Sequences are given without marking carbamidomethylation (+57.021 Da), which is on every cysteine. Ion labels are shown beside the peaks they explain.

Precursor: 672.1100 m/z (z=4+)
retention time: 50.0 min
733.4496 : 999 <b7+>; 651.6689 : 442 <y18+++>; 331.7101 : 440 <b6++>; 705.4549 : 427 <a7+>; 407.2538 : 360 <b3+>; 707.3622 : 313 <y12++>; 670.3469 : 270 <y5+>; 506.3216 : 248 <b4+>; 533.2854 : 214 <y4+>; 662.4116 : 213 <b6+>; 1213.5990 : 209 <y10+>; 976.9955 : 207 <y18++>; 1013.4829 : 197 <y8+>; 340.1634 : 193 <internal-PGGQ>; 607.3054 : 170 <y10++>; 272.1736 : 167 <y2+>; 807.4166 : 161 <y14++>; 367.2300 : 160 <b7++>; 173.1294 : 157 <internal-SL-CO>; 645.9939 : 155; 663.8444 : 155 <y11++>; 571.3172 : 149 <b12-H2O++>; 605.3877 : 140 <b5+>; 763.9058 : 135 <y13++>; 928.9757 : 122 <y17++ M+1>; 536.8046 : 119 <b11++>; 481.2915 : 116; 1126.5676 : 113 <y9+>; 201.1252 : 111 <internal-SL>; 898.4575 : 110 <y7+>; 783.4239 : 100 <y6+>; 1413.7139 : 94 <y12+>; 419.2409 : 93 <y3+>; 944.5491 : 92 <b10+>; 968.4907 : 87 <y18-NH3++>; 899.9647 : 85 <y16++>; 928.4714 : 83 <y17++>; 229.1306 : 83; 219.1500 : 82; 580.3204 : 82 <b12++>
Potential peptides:
1) RLHVVGAPGGQSLSLSLDDLHNFPR - 90%
Theoretical neutral mass: 2684.4147 Da | Explained intensity: 94% | Bond coverage: 21 of 24 | Protein: Sulfite oxidase, mitochondrial (SUOX, P51687) | Location: 231-255 | Protein's organism: Homo sapiens

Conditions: The sample was prepared from Homo sapiens. Fragment ions were generated by HCD.